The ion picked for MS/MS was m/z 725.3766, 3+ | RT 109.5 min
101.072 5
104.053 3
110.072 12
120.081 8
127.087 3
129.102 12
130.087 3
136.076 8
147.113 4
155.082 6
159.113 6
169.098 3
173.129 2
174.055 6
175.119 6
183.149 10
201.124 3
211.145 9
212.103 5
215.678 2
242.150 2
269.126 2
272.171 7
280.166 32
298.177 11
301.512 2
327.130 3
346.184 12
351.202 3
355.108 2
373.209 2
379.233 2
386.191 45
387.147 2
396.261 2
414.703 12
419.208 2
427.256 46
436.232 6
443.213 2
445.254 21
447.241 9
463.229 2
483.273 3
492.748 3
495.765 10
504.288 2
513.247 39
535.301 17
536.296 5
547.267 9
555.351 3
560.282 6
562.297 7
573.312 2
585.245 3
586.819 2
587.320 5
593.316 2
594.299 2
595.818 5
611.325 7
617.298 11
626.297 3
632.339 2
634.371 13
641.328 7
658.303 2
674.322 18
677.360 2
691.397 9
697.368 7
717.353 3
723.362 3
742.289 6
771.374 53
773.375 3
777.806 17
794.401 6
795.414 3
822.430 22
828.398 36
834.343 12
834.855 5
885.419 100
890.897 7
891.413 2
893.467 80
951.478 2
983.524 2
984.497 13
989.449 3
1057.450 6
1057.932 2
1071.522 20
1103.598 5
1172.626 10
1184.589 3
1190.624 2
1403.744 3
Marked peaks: 101.072 -> Imm-Q | 104.053 -> Imm-M | 110.072 -> Imm-H | 127.087 -> internal GP-28 | 155.082 -> internal GP | 169.098 -> internal AP | 173.129 -> internal LS-28 | 175.119 -> y1 | 183.149 -> internal PL-28 | 201.124 -> internal LS | 211.145 -> internal PL | 212.103 -> internal GGP | 269.126 -> internal GGPG | 280.166 -> internal PLS-18 | 298.177 -> internal PLS | 327.130 -> internal PGGD | 346.184 -> y4 | 386.191 -> y9^2 | 414.703 -> y10^2 | 419.208 -> b4-17 | 436.232 -> b4 | 443.213 -> y11^2 | 445.254 -> y5 | 447.241 -> b9^2 | 492.748 -> y12^2 | 495.765 -> b10^2 | 535.301 -> b5 | 560.282 -> y6 | 586.819 -> b12-18^2 | 595.818 -> b12^2 | 617.298 -> y7 | 634.371 -> b6 | 641.328 -> y15^2 | 674.322 -> y8 | 691.397 -> b7 | 771.374 -> y9 | 822.430 -> b8 | 828.398 -> y10 | 885.419 -> y11 | 893.467 -> b9 | 984.497 -> y12 | 1071.522 -> y13 | 1103.598 -> b11 | 1172.626 -> b12-18 | 1190.624 -> b12 | 1403.744 -> b15
Peptide matches:
* VAQHVVGMAPLSVGGPGGDVGGGR [confident, 99%]
Modifications: none; Molecular formula: C92H152N30O29S; Intensity explained: 68%; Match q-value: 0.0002; From protein: Translation elongation factor EFTs/EF1B dimerisation domain-containing protein (A0A8V1A944); Position in protein: 275-298; Taxon: Gallus gallus; Measured neutral mass: 2173.108 Da

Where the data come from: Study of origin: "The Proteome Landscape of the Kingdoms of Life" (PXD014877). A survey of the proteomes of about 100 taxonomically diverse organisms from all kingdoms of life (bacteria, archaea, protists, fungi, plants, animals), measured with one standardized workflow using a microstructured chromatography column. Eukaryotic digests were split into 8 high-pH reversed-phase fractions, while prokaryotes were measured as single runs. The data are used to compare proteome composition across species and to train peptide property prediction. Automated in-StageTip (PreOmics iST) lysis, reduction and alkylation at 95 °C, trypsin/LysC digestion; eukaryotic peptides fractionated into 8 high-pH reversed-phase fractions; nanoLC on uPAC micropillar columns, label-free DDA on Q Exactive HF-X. Conditions of this sample: organism: Gallus gallus; fraction: high-pH fraction 7. enzyme=trypsin. MS/MS fragmentation: HCD.